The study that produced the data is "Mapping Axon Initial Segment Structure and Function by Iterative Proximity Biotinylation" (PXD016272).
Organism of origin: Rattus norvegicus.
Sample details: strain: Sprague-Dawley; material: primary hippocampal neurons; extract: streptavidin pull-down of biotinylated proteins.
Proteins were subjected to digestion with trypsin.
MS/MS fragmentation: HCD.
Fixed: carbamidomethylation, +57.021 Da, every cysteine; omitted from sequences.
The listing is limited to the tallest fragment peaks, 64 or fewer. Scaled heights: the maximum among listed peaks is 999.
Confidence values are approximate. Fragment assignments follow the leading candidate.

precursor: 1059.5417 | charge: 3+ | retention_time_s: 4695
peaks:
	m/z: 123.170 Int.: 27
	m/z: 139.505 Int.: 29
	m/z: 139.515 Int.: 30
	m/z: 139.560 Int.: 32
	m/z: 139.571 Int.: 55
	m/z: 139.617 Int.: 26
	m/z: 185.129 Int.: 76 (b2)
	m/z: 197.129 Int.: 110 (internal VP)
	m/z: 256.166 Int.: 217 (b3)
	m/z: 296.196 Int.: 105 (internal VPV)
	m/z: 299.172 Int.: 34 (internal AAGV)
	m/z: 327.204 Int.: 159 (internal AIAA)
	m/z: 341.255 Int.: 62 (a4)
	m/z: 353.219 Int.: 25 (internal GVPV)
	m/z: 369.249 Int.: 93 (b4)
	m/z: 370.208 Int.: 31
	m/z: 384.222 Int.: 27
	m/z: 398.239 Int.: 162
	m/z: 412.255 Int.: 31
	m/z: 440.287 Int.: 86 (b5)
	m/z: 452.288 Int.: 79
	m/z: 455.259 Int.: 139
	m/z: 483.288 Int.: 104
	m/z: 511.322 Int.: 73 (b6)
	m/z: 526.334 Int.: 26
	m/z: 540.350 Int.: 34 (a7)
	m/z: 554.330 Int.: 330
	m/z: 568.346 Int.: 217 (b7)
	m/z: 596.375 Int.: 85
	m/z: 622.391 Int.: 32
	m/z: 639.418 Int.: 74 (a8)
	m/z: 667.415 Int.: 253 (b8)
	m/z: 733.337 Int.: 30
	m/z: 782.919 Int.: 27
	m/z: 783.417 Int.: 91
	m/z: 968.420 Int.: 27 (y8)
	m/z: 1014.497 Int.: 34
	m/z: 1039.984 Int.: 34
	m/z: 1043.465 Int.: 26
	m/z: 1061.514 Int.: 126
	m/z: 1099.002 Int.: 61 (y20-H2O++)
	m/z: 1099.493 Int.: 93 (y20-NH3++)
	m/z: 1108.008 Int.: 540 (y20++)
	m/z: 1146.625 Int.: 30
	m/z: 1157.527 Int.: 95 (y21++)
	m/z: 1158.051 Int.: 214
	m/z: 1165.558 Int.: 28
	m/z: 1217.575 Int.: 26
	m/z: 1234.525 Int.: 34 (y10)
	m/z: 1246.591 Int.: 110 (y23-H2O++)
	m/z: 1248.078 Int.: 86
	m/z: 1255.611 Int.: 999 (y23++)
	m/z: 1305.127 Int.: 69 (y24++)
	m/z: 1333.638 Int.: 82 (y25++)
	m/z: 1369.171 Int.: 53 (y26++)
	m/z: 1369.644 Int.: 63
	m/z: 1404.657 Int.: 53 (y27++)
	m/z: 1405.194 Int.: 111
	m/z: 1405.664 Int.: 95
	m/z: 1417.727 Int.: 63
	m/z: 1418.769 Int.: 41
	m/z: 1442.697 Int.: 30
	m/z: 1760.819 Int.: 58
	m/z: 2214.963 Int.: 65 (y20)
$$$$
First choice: AIAIAAGVPVVPGTNSPINSLHEAHEFSNTY, probable, 90%
Elemental formula: C142H218N38O45 | Calculated monoisotopic mass: 3175.5938 Da | Error: +3.0 ppm | Intensity explained: 61% | Backbone bonds with an ion: 11 of 30 | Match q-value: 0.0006 | Protein: Pyruvate carboxylase, mitochondrial (Pc, P52873) | Residues: 157-187 | Measured neutral mass: 3175.603 Da | Order taken from the database: A1-I2, P9-V10, P12-L21, H22-E23, A24-Y31